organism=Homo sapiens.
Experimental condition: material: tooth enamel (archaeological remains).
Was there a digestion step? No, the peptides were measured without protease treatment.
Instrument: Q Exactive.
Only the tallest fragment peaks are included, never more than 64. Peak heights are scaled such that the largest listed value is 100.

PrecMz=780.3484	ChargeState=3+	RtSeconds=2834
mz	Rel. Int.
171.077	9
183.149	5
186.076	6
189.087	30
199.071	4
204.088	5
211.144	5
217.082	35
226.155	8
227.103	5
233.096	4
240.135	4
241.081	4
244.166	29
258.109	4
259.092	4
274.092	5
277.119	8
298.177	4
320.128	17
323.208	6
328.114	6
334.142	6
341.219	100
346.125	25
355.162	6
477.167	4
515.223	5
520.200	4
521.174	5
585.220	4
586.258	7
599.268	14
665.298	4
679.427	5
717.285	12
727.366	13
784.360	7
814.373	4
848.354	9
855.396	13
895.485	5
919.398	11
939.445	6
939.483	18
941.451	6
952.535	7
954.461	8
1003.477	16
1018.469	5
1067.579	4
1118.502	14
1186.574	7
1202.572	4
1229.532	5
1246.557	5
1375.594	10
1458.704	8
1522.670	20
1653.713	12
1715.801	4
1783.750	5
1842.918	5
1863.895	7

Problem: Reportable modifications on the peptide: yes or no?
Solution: None to report.

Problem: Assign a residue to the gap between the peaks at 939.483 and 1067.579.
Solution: Difference 128.096, in line with lysine (K) (residue mass 128.095).

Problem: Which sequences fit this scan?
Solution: SEEMFEQDFEKPKEEDPPK, firm, 99%

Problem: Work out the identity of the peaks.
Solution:
189.087  a2
199.071  b2-H2O
217.082  b2
226.155  y2-H2O
241.081  internal EE-H2O
244.166  y2
258.109  internal EQ
259.092  internal EE
277.119  internal FE
323.208  y3-H2O
328.114  b3-H2O
341.219  y3
346.125  b3
477.167  b4
599.268  internal PKEED
939.483  y8
1067.579  y9
1458.704  y12
1715.801  y14

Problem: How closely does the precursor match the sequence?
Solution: The computed m/z is 780.3510; the error is therefore -3.3 ppm.

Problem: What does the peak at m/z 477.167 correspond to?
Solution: mz=477.167; ion=b4; description=the first 4 residues (SEEM), charge 1+

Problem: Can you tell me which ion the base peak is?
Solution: m/z 341.219 = y3; the last 3 residues (PPK), charge 1+.

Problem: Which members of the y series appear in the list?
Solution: y2, y3, y8, y9, y12 and y14.